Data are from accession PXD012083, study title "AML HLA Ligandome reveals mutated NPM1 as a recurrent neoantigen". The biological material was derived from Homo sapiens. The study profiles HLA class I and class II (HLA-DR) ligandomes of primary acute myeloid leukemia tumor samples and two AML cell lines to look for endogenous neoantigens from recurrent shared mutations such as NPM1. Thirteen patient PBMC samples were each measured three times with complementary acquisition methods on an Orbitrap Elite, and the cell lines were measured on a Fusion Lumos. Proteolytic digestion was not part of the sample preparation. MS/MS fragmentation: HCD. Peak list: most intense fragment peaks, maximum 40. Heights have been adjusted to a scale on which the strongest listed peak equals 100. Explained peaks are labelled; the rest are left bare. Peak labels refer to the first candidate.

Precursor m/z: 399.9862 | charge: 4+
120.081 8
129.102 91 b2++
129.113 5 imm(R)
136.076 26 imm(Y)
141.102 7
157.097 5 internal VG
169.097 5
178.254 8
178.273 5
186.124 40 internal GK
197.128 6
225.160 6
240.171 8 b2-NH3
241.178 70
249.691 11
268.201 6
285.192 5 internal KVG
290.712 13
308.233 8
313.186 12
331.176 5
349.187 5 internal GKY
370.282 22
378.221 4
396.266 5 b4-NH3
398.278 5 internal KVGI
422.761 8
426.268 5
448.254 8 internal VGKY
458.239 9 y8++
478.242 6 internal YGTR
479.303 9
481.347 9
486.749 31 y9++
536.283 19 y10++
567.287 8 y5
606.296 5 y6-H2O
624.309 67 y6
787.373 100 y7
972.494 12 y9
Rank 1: KKVGIVGKYGTRYGA
Posterior probability: 99%
PTMs: none | Elemental formula: C73H121N21O19 | Precursor error: +0.6 ppm | Share of listed intensity explained: 67% | Bonds covered: 7 of 14 | Source protein: Large ribosomal subunit protein eL43 (RPL37A, P61513) | Residues: 6-20 | Taxon: Homo sapiens | Order not fixed by the main ion series: V3-I5, T11-A15